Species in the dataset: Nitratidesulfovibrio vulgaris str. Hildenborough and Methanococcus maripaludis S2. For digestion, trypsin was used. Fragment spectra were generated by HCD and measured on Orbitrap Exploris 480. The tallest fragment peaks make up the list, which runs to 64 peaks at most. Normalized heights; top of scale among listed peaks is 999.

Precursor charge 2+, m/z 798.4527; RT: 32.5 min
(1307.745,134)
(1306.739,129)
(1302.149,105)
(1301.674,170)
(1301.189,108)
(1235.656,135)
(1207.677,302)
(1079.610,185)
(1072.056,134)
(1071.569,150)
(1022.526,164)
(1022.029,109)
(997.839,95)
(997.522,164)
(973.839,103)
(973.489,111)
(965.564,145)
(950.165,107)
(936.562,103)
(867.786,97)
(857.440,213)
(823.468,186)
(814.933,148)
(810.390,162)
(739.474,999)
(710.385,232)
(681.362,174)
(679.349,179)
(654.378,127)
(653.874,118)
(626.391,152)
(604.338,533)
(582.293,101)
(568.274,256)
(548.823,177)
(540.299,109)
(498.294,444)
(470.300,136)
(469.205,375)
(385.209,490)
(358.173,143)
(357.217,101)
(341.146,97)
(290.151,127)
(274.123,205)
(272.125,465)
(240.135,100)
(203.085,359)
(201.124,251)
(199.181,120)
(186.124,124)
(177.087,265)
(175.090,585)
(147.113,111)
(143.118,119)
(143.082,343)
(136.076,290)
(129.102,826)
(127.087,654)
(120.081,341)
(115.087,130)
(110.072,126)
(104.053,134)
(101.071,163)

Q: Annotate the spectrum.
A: imm Q (101.071), a2 (115.087), b2 (143.082), y2 (177.087), b3 (272.125), PEN internal (341.146), a4 (357.217), b4 (385.209), PENQ internal (469.205), a5 (470.300), b5 (498.294), PENQV internal (568.274), b11^2+ (604.338), b6 (626.391), b12^2+ (653.874), y12-17^2+ (654.378), PENQVL internal (681.362), b7 (739.474), y8 (857.440), b9 (965.564), b10 (1079.610), b11 (1207.677), b12 (1306.739), b12 iso1 (1307.745)

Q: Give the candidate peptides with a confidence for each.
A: {"AAELLKIPENQVLSA": "confident"}

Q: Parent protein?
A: Glutamate N-acetyltransferase (argJ, P62065, Methanococcus maripaludis), residues 96 to 110.

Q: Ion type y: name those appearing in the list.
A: y2 and y8.

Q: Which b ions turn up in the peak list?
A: b2, b3, b4, b5, b6, b7, b9, b10, b11 and b12.